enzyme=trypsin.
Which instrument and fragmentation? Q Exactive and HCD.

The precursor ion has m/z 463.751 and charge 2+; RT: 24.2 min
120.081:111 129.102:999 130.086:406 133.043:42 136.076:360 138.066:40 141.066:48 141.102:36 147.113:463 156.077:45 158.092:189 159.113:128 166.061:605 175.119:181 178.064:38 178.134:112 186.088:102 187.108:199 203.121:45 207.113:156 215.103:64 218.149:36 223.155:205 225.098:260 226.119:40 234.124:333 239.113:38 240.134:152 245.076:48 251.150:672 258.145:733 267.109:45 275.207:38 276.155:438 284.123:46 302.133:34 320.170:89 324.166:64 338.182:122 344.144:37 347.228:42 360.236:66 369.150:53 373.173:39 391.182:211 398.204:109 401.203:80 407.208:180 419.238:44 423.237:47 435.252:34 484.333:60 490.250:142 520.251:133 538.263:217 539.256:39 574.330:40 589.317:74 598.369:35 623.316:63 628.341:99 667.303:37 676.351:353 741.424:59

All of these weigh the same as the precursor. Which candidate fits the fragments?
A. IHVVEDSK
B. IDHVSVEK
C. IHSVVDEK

Choice C (IHSVVDEK). Counting the matched b and y ions gives 4 for A, 3 for B and 9 for C.

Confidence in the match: 99%
Identified fragments: 129.10 y1-H2O | 130.09 y1-NH3 | 147.11 y1 | 159.11 SV-CO internal | 187.11 SV internal | 215.10 VD internal | 223.16 a2 | 225.10 HS internal | 245.08 DE internal | 251.15 b2 | 258.15 y2-H2O | 276.16 y2 | 320.17 b3-H2O | 324.17 HSV internal | 338.18 b3 | 344.14 VDE internal | 373.17 y3-H2O | 391.18 y3 | 398.20 y7-H2O^2 | 401.20 SVVD internal | 407.21 y7^2 | 419.24 b4-H2O | 423.24 HSVV internal | 490.25 y4 | 589.32 y5 | 676.35 y6